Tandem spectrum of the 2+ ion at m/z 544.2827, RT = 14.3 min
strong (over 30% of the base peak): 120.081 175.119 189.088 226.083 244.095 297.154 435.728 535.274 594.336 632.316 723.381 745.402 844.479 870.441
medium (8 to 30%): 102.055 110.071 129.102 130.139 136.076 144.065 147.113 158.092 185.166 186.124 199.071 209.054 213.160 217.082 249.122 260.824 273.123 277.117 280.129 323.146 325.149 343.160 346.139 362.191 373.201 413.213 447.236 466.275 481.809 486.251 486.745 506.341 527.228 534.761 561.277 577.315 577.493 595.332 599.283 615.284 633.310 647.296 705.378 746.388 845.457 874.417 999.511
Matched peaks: 102.055 -> a1, 110.071 -> imm H, 129.102 -> y1-18, 136.076 -> imm Y, 147.113 -> y1, 226.083 -> b2-18, 244.095 -> b2, 323.146 -> internal ANH, 325.149 -> b3-18, 343.160 -> b3, 373.201 -> y6(2+), 447.236 -> y3, 535.274 -> p-18(2+), 561.277 -> y4, 615.284 -> y5-17, 632.316 -> y5, 745.402 -> y6, 844.479 -> y7
Peptide matches: {"ENVLANHYK": "99%"}
PTMs: none; Elemental formula: C48H74N14O15; Theoretical neutral mass: 1086.5458 Da; Precursor error: +4.6 ppm; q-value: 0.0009; Measured neutral mass: 1086.551 Da; Residues whose order the peaks leave open: E1-N2, H7-Y8

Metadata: Sample organism: Desulfofundulus sp. TPOSR. Conditions of this sample: strain: TPOSR (DSM 110707); genome: GCF_011393055.1; material: cells; treatment: lactate (20 mM) as electron donor; time: mid-exponential phase. Proteins were proteolysed with trypsin. These are HCD spectra acquired on Orbitrap Exploris 480.